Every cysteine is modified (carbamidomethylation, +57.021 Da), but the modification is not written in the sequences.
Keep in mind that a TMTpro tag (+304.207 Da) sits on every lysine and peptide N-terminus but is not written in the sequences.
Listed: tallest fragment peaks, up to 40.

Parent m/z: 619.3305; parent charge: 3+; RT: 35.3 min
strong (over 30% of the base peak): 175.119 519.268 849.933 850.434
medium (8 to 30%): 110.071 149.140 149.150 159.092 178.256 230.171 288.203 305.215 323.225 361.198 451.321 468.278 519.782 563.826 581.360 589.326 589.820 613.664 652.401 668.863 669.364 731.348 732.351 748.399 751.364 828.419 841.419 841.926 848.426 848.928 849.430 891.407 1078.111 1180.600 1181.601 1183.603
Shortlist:
#1 YIASTQRPDGTWR isolated at M+1 | fair, 80%
#2 YIASTQ[Deamidated]RPDGTWR | speculative, 10%
Source protein: Partner of Y14 and mago (Pym1, Q8CHP5)
Position in protein: 15-27
Observed mass: 1854.970 Da (M+1 peak)
Fragment assignments (best match): 159.092 W immonium | 175.119 y(1) | 305.215 cleaved tag | 361.198 y(2) | 468.278 b(1) | 519.268 y(4) | 581.360 b(2) | 652.401 b(3) | 668.863 b(9)(2+) | 669.364 b(9)(2+) M+1 | 731.348 y(6) | 732.351 y(6) M+1

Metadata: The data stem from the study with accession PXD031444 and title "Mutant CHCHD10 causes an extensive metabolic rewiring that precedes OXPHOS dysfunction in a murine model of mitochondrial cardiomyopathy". The sample material stems from Mus musculus. Recorded for this sample: material: heart. The proteins had been digested by trypsin. Measured on Orbitrap Fusion Lumos (HCD).